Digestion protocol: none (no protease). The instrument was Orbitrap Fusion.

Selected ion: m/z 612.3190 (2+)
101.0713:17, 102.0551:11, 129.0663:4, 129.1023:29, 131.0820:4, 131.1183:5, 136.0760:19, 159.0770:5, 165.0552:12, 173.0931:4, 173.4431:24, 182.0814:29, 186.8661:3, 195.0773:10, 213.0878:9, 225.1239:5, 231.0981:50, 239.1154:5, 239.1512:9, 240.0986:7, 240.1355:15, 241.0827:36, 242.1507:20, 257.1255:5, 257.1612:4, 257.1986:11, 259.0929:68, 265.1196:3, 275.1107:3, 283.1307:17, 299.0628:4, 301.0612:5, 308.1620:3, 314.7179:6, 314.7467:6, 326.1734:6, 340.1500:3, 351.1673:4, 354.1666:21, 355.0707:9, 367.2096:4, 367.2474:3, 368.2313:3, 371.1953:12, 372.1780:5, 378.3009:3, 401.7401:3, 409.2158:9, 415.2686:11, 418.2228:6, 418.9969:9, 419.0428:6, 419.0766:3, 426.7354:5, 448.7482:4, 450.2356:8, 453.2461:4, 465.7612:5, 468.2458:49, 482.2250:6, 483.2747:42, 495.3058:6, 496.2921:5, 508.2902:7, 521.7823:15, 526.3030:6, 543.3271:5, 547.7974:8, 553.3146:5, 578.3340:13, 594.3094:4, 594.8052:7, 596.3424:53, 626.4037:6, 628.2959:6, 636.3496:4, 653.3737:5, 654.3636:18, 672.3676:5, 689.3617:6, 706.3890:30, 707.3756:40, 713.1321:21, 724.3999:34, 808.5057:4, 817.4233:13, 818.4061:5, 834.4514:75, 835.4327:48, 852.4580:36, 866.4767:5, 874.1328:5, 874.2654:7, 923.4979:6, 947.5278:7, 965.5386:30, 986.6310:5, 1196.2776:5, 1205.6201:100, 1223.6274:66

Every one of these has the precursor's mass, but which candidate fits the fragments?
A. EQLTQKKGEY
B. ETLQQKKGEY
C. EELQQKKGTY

(C)
b and y ions that find a matching peak: 4 for A, 4 for B and 15 for C.

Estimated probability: 99%
Interpreted peaks:
y7-H2O 834.4514
b2 259.0929
precursor 1223.6274
y5 596.3424
a2 231.0981
y4 468.2458
y7-NH3 835.4327
y8++ 483.2747
y6-NH3 707.3756
y7 852.4580
b2-H2O 241.0827
y6 724.3999
y8 965.5386
y6-H2O 706.3890
y1 182.0814
b3-H2O 354.1666
internal LQ 242.1507
immonium Y 136.0760
immonium Q 101.0713
y2 283.1307
b9++ 521.7823
y5-H2O 578.3340
internal ELQ 371.1953
internal KKGT 415.2686
internal KK 257.1986
a1 102.0551
y4-H2O 450.2356
y9++ 547.7974
y8-H2O 947.5278
b4-H2O 482.2250
y7-NH3++ 418.2228
b8-H2O 923.4979
b5 628.2959
internal GT 159.0770
internal QQ 257.1255
y7++ 426.7354
b3 372.1780
b7-H2O 866.4767
internal QK 257.1612
internal GT-CO 131.0820
y2-H2O 265.1196
y3 340.1500